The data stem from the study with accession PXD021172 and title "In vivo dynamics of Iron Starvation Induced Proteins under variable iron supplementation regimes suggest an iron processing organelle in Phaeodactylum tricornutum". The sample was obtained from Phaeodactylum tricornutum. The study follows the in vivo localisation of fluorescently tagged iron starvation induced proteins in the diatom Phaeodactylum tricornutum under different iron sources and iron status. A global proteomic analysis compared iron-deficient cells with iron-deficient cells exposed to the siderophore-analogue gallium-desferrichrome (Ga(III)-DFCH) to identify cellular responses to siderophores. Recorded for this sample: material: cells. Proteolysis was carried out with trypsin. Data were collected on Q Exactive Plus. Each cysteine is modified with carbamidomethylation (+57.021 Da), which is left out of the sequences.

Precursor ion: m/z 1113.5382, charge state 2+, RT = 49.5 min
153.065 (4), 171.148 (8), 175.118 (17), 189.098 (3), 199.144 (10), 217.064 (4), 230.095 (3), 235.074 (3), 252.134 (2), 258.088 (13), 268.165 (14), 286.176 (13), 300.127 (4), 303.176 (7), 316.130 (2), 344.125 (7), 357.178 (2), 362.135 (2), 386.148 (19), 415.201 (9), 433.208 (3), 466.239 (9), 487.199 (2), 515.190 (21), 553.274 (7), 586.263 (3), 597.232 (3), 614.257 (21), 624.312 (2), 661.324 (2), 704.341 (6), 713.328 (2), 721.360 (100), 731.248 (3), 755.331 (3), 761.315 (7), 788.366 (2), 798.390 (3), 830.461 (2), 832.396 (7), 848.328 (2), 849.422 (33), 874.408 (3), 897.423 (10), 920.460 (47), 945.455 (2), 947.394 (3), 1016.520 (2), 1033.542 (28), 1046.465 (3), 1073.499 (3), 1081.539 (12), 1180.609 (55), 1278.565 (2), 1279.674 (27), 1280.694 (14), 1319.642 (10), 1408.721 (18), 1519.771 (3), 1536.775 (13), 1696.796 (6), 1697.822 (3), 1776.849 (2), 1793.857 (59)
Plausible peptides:
#1 VVSM[Oxidation]PCQEVFLAQPASYQR (prob. 0.99)
PTMs: oxidation on M4 | Formula: C97H152N26O30S2 | Matched intensity: 86% | Bonds covered: 17 of 18 | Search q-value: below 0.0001 | From protein: transketolase (PHATRDRAFT_29260, B7G5R3) | Location: 579-597 | Order not shown by the fragments: none
Explained peaks:
171.15 a2
175.12 y1
199.14 b2
217.06 SM[Oxidation]-H2O internal
230.10 PC-CO internal
235.07 SM[Oxidation] internal
258.09 PC internal
268.17 b3-H2O
286.18 b3
303.18 y2
357.18 QEV internal
386.15 PCQ internal
415.20 b4-H2O
433.21 b4
466.24 y3
515.19 PCQE internal
553.27 y4
614.26 PCQEV internal
624.31 y5
704.34 y6-NH3
721.36 y6
832.40 y7-NH3
849.42 y7
897.42 y15++
920.46 y8
947.39 b8
1016.52 y9-NH3
1033.54 y9
1046.47 b9
1081.54 prec-CH4SO++
1180.61 y10
1279.67 y11
1408.72 y12
1536.78 y13
1696.80 y14
1776.85 y15-NH3
1793.86 y15